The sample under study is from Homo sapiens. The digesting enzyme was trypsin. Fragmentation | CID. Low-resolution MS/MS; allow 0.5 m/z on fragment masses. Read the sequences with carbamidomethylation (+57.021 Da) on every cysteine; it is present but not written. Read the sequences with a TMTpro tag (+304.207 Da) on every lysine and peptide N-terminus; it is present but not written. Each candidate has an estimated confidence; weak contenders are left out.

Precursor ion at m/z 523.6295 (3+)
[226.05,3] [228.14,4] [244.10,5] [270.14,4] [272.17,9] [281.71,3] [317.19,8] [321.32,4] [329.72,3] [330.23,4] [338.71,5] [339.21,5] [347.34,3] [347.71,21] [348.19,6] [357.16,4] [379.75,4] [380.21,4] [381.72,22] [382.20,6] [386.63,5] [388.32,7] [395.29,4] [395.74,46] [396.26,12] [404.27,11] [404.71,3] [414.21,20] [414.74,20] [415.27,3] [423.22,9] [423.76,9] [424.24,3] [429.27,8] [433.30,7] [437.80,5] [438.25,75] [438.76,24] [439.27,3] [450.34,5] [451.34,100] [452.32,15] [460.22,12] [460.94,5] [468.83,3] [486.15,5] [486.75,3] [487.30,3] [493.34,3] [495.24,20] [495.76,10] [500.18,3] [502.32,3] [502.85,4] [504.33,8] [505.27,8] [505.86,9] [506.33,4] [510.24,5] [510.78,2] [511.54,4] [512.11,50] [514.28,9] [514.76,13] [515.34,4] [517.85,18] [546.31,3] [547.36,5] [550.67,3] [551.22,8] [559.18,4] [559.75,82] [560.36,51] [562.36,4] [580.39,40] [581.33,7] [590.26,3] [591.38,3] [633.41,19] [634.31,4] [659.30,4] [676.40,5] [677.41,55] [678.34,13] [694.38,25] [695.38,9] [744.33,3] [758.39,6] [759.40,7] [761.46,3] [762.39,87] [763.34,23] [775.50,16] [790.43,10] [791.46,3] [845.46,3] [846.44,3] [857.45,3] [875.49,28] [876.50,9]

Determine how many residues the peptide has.
8 residues in total.

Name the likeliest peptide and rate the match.
QAEELNEK (99%)

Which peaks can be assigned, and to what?
y3++ 347.71, b4++ 381.72, y4++ 404.27, b5++ 438.25, y1 451.34, y1 isotope 452.32, y5++ 468.83, b6++ 495.24, b2 504.33, precursor-H2O+++ 517.85, b7++ 559.75, y2-H2O 562.36, y2 580.39, y2 isotope 581.33, b3 633.41, b3 isotope 634.31, y3-H2O 676.40, y3-NH3 677.41, y3-NH3 isotope 678.34, y3 694.38, y3 isotope 695.38, b4 762.39, b4 isotope 763.34, b5 875.49, b5 isotope 876.50

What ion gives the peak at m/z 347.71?
The m/z 347.71 peak is y3++, meaning the last 3 residues (NEK), charge 2+.

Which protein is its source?
ATP-dependent DNA helicase Q1 (RECQL, P46063), residues 502 to 509.

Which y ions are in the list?
y1, y2, y3, y4 and y5.

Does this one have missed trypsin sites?
Zero.